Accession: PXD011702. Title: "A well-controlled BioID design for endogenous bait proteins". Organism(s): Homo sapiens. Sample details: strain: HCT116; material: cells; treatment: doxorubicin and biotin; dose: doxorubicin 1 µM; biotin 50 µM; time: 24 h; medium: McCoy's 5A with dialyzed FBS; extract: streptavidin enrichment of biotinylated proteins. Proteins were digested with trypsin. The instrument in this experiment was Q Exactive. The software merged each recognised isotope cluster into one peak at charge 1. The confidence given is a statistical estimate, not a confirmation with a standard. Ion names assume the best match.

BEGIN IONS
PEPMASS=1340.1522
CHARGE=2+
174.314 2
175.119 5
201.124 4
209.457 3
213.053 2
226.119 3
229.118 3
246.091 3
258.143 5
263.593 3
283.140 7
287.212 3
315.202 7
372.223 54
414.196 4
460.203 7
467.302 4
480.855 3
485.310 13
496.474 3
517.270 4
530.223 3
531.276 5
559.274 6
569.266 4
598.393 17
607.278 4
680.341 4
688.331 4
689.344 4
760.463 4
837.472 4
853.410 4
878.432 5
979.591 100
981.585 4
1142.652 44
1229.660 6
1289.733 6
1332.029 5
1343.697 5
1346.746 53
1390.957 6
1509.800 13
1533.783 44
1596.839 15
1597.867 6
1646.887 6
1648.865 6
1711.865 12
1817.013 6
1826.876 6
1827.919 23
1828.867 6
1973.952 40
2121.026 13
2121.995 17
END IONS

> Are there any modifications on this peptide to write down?
Negative.

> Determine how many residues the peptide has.
Its length is 25 residues.

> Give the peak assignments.
315.202 y(3) | 372.223 y(4) | 485.310 y(5) | 598.393 y(6) | 979.591 y(10) | 1142.652 y(11) | 1289.733 y(12) | 1346.746 y(13) | 1509.800 y(14) | 1596.839 y(15) | 1711.865 y(16) | 1826.876 y(17) | 1973.952 y(18) | 2121.026 y(19) | 559.274 b(6) | 853.410 b(8) | 201.124 y(2)-NH3 | 688.331 b(7)-H2O | 531.276 a(6) | 226.119 int(GPA) | 258.143 int(SGL) | 283.140 int(PGQ)

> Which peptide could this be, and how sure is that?
VSDSGLFFDDSYGFYPGQVLIGPAK (prob. 99%)

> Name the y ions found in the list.
y3, y4, y5, y6, y10, y11, y12, y13, y14, y15, y16, y17, y18 and y19.

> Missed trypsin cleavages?
None were missed.

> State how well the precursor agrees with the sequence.
From the calculated m/z, 1340.1525, an error of -0.2 ppm follows.